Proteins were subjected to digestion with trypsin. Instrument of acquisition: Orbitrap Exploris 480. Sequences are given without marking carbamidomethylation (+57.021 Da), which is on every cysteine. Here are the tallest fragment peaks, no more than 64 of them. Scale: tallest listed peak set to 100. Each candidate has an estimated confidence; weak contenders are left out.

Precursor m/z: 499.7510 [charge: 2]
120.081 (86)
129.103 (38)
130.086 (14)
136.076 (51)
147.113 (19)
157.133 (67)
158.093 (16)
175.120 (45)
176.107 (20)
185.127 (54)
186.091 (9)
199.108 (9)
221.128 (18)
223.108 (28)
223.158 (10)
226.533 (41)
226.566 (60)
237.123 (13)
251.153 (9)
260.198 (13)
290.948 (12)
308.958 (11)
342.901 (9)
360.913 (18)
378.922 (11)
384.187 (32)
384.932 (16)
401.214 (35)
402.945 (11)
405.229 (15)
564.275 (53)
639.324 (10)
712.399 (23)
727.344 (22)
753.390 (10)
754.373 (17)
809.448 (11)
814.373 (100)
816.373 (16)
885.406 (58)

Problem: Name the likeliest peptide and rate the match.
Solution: LASYYPER, 99%

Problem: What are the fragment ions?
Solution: 814.37 y6, 157.13 a2, 885.41 y7, 185.13 b2, 564.28 y4, 136.08 Y immonium, 175.12 y1, 401.21 y3, 384.19 y3-NH3, 727.34 y5, 158.09 y1-NH3

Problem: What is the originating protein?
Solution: AB hydrolase-1 domain-containing protein (FOMPIDRAFT_1131812, S8F1X6, Fomitopsis schrenkii), residues 115 to 122; number of other genes with the same peptide: 1.